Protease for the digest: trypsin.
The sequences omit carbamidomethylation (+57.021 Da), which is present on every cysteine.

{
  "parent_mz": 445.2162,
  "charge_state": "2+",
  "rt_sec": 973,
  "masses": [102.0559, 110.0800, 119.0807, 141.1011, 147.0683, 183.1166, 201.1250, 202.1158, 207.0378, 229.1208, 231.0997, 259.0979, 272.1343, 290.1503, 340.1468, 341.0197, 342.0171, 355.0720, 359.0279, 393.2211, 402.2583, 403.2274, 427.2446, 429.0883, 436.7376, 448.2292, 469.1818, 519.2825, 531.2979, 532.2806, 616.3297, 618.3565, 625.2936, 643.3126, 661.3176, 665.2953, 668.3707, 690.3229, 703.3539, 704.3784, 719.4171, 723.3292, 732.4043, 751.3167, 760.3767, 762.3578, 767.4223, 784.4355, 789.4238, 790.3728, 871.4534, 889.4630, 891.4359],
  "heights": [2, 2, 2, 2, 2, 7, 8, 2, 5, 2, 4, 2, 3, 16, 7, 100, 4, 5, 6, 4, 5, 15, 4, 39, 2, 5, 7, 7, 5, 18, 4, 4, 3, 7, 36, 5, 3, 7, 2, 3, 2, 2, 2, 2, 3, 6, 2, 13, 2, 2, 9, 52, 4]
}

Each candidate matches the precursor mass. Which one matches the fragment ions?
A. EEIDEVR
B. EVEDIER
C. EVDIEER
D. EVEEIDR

Which one? D, EVEEIDR.

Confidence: 0.98
Annotation: 661.3176 = y5, 532.2806 = y4, 290.1503 = y2, 403.2274 = y3, 201.1250 = a2, 340.1468 = b3-H2O, 643.3126 = y5-H2O, 272.1343 = y2-H2O, 760.3767 = y6, 229.1208 = b2, 102.0559 = a1